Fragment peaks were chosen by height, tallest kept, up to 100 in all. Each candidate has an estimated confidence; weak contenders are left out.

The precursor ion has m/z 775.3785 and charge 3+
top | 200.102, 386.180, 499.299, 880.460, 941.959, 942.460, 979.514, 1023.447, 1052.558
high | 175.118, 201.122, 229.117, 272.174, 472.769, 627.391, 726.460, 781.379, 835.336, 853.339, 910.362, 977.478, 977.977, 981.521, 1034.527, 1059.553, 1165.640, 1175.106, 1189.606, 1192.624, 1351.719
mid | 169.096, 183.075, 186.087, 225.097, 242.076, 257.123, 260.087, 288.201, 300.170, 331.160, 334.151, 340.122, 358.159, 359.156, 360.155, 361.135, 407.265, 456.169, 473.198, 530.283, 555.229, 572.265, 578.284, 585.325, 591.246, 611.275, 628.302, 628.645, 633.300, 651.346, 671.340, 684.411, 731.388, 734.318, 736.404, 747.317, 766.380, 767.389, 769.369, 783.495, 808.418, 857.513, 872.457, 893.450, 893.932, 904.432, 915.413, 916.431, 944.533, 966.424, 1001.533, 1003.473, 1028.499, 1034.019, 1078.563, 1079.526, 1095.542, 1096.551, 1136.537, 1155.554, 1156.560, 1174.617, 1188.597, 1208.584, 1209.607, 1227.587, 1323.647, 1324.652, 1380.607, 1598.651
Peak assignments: 175.12 y1+ +R, 499.30 y4+ +PVQ, 627.39 y5+ +K, 1188.60 y10+, 651.35 y11++ +L, 736.40 y13++ +GL, 591.25 b4+, 853.34 b6+ +FD, 910.36 b7+ +G, 1023.45 b8+ +L, 1136.54 b9+ +L, 916.43 y16-NH3++, 835.34 b6-H2O+, 904.43 b15-H2O++, 769.37 parent-H2O+++, 1189.61 y10+ isotope
Best hit: (cam)-RFDDFDGLLDDSMIKPVQR (less likely, 30%)

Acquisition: The proteins underwent trypsin digestion. How were the spectra acquired? On Q Exactive, using HCD.